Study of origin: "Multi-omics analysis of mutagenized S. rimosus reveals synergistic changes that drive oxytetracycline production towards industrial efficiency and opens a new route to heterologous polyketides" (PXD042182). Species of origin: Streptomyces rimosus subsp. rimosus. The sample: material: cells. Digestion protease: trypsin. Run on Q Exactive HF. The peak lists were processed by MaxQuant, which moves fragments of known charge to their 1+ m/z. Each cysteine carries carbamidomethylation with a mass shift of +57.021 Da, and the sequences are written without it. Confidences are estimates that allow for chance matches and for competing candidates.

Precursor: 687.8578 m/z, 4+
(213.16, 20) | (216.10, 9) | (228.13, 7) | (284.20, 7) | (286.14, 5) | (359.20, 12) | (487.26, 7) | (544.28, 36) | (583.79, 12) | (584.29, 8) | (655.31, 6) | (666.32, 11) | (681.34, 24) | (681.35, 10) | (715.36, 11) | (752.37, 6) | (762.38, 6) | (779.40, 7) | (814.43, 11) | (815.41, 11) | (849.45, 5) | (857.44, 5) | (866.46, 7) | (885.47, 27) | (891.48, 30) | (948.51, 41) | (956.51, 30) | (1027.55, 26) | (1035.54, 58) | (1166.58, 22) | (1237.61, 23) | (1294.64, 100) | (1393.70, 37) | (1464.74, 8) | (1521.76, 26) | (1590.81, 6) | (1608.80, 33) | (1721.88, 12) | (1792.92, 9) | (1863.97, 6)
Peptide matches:
1) VIASTGADVAAALSGAVGAMSGPLHGGAPSR	near certain
Modified residues: none
Intensity explained: 88%
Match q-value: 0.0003
Protein: citrate synthase (unknown stereospecificity) (citA3, A0ABY3Z0Q5)
Residues: 182-212
Taxon: Streptomyces rimosus
Neutral mass: 2747.402 Da
Stretches of unproven order: V1-I2, S4-D8, P23-L24, G27-A28, P29-R31
Fragment annotation:
(213.16, 20) b2 | (216.10, 9) internal SGA | (228.13, 7) internal GAV | (284.20, 7) b3 | (286.14, 5) internal ADV | (359.20, 12) y3 | (487.26, 7) y5 | (544.28, 36) y6 | (583.79, 12) y12++ | (584.29, 8) unassigned | (655.31, 6) unassigned | (666.32, 11) unassigned | (681.34, 24) y7 | (681.35, 10) unassigned | (715.36, 11) b8 | (752.37, 6) y17-H2O++ | (762.38, 6) unassigned | (779.40, 7) unassigned | (814.43, 11) b9 | (815.41, 11) unassigned | (849.45, 5) unassigned | (857.44, 5) unassigned | (866.46, 7) unassigned | (885.47, 27) b10 | (891.48, 30) y9 | (948.51, 41) y10 | (956.51, 30) b11 | (1027.55, 26) b12 | (1035.54, 58) y11 | (1166.58, 22) y12 | (1237.61, 23) y13 | (1294.64, 100) y14 | (1393.70, 37) y15 | (1464.74, 8) y16 | (1521.76, 26) y17 | (1590.81, 6) unassigned | (1608.80, 33) y18 | (1721.88, 12) y19 | (1792.92, 9) y20 | (1863.97, 6) unassigned